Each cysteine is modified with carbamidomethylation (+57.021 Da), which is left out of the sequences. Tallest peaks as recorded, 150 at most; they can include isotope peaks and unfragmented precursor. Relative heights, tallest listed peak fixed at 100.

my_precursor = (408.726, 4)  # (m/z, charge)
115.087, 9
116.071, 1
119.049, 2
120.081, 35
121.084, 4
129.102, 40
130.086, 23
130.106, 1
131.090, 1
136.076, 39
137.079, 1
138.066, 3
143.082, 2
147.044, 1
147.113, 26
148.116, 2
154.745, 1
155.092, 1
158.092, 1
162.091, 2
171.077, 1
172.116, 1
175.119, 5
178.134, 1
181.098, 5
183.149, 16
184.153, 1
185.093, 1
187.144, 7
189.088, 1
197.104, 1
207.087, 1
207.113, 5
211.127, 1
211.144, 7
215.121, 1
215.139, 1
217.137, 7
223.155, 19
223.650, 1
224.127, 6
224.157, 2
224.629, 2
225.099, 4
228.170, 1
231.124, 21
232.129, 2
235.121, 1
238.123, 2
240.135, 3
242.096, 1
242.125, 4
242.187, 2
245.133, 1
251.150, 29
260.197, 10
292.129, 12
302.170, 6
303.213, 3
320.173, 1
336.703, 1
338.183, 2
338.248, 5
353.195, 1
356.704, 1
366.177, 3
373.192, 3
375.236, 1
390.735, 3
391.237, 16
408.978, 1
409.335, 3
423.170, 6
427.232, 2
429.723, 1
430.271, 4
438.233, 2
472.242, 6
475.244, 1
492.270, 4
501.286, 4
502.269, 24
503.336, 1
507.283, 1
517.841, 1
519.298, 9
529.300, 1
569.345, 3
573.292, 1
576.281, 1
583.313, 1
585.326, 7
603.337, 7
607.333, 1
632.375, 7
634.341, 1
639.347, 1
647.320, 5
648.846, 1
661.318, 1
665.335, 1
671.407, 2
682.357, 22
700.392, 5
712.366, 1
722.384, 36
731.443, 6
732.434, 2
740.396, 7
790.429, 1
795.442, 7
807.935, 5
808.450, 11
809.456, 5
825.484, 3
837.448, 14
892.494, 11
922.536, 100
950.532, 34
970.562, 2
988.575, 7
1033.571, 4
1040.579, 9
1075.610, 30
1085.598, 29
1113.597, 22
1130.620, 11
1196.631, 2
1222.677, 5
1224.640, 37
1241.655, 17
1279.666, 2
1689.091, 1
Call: HLSHKHPLYQMLK, 99%
PTMs: none
Molecular formula: C75H118N22O17S
Calculated mass: 1630.8766 Da
Share of listed intensity explained: 65%
Bond coverage: 11 of 12
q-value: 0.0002
Residues the ladder does not order: H1-L2
Fragment matches: 147.113: y1, 260.197: y2, 391.237: y3, 519.298: y4, 682.357: y5, 795.442: y6, 892.494: y7, 251.150: b2, 338.183: b3, 475.244: b4, 238.123: b4++, 603.337: b5, 302.170: b5++, 740.396: b6, 837.448: b7, 950.532: b8, 1113.597: b9, 1241.655: b10, 129.102: y1-H2O, 130.086: y1-NH3, 242.187: y2-H2O, 501.286: y4-H2O, 502.269: y4-NH3, 665.335: y5-NH3, 639.347: y10-NH3++, 320.173: b3-H2O, 585.326: b5-H2O, 722.384: b6-H2O, 223.155: a2, 809.456: a7, 922.536: a8, 1085.598: a9, 183.149: int PL-CO, 197.104: int SH-CO, 207.087: int SH-H2O, 211.144: int PL, 217.137: int ML-CO, 225.099: int SH, 235.121: int HP, 245.133: int ML, 292.129: int YQ, 353.195: int SHK, 373.192: int QML, 423.170: int YQM, 136.076: Imm-Y, 130.106: y1-H2O M+1, 131.090: y1-NH3 M+1, 137.079: Imm-Y M+1, 148.116: y1 M+1, 184.153: int PL-CO M+1, 224.157: a2 M+1

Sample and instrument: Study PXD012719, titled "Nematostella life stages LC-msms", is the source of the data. The biological source of the sample is Nematostella vectensis. Digested with trypsin. Instrument = Q Exactive. Peaks come from MaxQuant's processed lists, in which most multiply charged fragments are given as 1+.